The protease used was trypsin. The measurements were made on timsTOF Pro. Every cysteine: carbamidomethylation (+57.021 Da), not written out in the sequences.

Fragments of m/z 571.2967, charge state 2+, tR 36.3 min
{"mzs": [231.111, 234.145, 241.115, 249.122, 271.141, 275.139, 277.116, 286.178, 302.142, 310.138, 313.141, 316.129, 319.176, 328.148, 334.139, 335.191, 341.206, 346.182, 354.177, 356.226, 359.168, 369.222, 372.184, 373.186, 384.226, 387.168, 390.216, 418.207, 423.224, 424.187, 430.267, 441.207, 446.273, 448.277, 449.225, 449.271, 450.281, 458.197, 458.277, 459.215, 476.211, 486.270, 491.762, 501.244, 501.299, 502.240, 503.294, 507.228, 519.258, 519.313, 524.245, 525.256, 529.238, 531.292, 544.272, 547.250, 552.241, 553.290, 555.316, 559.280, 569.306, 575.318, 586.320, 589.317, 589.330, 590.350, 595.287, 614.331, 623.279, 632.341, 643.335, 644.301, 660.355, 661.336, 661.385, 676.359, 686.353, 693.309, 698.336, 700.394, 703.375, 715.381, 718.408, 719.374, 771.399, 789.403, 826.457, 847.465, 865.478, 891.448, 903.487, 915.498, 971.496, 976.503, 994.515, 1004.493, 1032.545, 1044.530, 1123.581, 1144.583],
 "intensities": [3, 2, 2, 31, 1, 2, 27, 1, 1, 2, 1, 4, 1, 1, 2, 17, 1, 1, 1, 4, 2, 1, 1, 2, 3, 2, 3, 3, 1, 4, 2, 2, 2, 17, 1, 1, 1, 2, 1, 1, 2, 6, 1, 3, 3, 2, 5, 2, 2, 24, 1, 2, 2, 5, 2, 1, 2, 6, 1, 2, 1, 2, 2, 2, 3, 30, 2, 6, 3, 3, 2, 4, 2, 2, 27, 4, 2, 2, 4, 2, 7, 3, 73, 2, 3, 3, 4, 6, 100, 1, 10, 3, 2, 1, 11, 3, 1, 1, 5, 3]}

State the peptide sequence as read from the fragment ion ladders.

The 2+ precursor ion, m/z 571.2967, has neutral mass 1140.579 Da.

y ladder from the C-terminus, baseline water + proton = 19.018:
y2 234.145: +215.127 = a gap that fits K + S (order open)
y3 335.191: +101.046 = T
y4 448.277: +113.086 = L/I
y5 519.313: +71.036 = A
y6 590.350: +71.037 = A
y7 661.385: +71.035 = A
y8 718.408: +57.023 = G
y9 865.478: +147.070 = F
y10 994.515: +129.037 = E
Remaining mass between the last y ion and MH+: 147.07 = F

b series (read from the N-terminus; start 1.007, a proton):
b2 277.116: +276.109 = a gap that fits E + F (order open)
b3 424.187: +147.071 = F
b(n) 552.241: +128.054 = a gap that fits Q, or A + G (order open)
b(n) 623.279: +71.038 = A

Putting the steps together: FEFGAAALT(215.127 Da). This is not a full sequence. Mass does not tell L from I, so L stands for either.

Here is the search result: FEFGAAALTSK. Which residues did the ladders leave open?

SK weighs 215.127, for the gap of 215.127.
The whole peptide comes to 1140.582 Da, against 1140.579 measured.

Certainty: 99%
Ions assigned: 234.145 y2+, 249.122 a2+, 271.141 int. GAAA, 277.116 b2+, 286.178 int. ALT, 316.129 int. EFG-H2O, 334.139 int. EFG, 335.191 y3+, 424.187 b3+, 430.267 y4-H2O+, 448.277 y4+, 501.299 y5-H2O+, 519.313 y5+, 552.241 b5+, 590.350 y6+, 595.287 a6+, 623.279 b6+, 661.385 y7+, 700.394 y8-H2O+, 718.408 y8+, 789.403 b8-H2O+, 847.465 y9-H2O+, 865.478 y9+, 976.503 y10-H2O+, 994.515 y10+